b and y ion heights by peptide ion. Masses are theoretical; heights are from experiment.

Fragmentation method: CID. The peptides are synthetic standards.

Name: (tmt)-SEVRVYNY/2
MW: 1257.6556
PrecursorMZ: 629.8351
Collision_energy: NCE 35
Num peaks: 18
182.081 1 y1
296.124 8 y2
317.202 12 b1
351.211 35 b4++
400.745 13 b5++
446.245 90 b2
459.187 2 y3
482.277 29 b6++
539.298 61 b7++
545.313 17 b3
558.256 1 y4
701.414 5 b4
714.357 7 y5
800.483 3 b5
813.425 100 y6
942.468 13 y7
963.546 6 b6
1077.589 3 b7

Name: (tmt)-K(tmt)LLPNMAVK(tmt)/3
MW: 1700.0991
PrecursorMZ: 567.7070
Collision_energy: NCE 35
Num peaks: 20
294.218 12 b1++
350.760 49 b2++
376.276 18 y1
407.302 100 b3++
444.762 8 y6++
455.828 3 b4++
475.344 23 y2
501.304 2 y7++
512.850 24 b5++
546.381 26 y3
578.370 18 b6++
587.428 3 b1
613.888 29 b7++
663.423 12 b8++
677.422 10 y4
700.512 6 b2
791.465 5 y5
813.596 18 b3
888.517 50 y6
1001.602 2 y7

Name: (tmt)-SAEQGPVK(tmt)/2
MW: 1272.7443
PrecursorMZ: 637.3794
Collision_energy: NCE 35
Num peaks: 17
317.202 31 b1
376.276 88 y1
379.242 1 y5++
388.239 25 b2
443.763 3 y6++
475.344 10 y2
479.282 3 y7++
517.282 100 b3
572.397 69 y3
629.418 96 y4
645.341 37 b4
702.362 48 b5
757.477 52 y5
799.415 9 b6
886.520 30 y6
898.483 63 b7
957.557 32 y7

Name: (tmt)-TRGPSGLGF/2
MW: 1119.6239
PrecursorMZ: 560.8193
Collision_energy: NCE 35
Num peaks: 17
166.086 2 y1
223.108 8 y2
331.218 2 b1
336.192 1 y3
364.716 4 b5++
393.213 15 y4
449.769 17 b7++
478.280 31 b8++
487.319 100 b2
544.340 4 b3
577.298 3 y6
634.320 4 y7
728.425 1 b5
785.447 4 b6
790.421 3 y8
898.531 6 b7
955.552 4 b8

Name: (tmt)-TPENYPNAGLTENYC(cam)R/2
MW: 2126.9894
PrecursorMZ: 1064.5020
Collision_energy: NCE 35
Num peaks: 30
331.218 13 b1
498.213 2 y3
557.313 9 b3
612.256 15 y4
647.796 3 y11++
671.356 19 b4
729.328 1 y12++
741.298 6 y5
786.349 2 y13++
834.419 35 b5
842.346 11 y6
899.397 19 y15++
931.472 3 b6
955.430 6 y7
1012.452 20 y8
1045.515 6 b7
1083.489 8 y9
1116.552 9 b8
1173.574 3 b9
1197.532 5 y10
1286.658 7 b10
1294.584 100 y11
1387.706 3 b11
1457.648 18 y12
1516.748 11 b12
1571.691 22 y13
1630.791 4 b13
1793.854 3 b14
1797.786 59 y15
1953.885 3 b15

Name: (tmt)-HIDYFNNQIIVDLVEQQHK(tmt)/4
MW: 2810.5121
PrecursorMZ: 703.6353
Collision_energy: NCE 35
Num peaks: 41
298.174 1 b3++
367.229 2 b1
376.276 9 y1
379.705 3 b4++
385.230 1 y4++
449.751 4 y5++
453.240 1 b5++
480.313 3 b2
499.285 3 y6++
510.261 8 b6++
513.335 6 y2
555.827 12 y7++
567.282 8 b7++
595.340 7 b3
598.342 2 y13+++
631.312 62 b8++
636.356 10 y14+++
641.393 2 y3
662.875 41 y9++
685.379 2 y15+++
687.854 22 b9++
719.417 100 y10++
739.734 2 y16+++
744.396 20 b10++
758.403 8 b4
769.452 2 y4
775.959 53 y11++
793.930 7 b11++
839.988 16 y12++
851.444 6 b12++
897.010 11 y13++
898.494 5 y5
905.472 8 b5
907.986 2 b13++
954.031 8 y14++
957.520 2 b14++
1019.515 6 b6
1022.041 2 b15++
1027.565 1 y15++
1133.558 2 b7
1261.616 1 b8

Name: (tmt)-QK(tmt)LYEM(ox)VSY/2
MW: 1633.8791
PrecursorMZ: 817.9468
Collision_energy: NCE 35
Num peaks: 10
358.229 6 b1
496.321 6 b4++
560.842 88 b5++
634.360 100 b6++
683.894 75 b7++
715.487 6 b2
727.410 69 b8++
828.571 12 b3
991.634 12 b4
1120.677 12 b5

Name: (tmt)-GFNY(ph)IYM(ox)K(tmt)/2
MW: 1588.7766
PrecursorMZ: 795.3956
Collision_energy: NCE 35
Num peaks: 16
287.192 21 b1
376.276 100 y1
400.233 11 y4++
434.260 48 b2
521.748 3 y5++
523.311 30 y2
548.303 24 b3
578.769 2 y6++
686.374 61 y3
799.459 2 y4
904.417 61 b5
1042.488 15 y5
1067.480 47 b6
1156.531 40 y6
1214.516 46 b7
1303.599 18 y7

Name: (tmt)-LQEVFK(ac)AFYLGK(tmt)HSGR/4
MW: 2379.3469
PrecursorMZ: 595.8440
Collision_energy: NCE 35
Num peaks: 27
319.172 2 y3
328.536 2 y7+++
343.254 1 b1
382.891 2 y8+++
407.248 1 y5++
431.914 7 y9+++
435.759 20 y6++
456.231 9 y4
471.313 4 b2
492.301 17 y7++
508.803 28 b6++
512.295 13 y11+++
544.321 16 b7++
561.317 25 y12+++
573.833 30 y8++
600.355 9 b3
617.855 6 b8++
647.367 63 y9++
682.885 100 y10++
688.068 5 b13+++
699.424 24 b4
717.079 3 b14+++
767.938 36 y11++
841.472 33 y12++
846.492 10 b5
1016.598 2 b6
1087.635 3 b7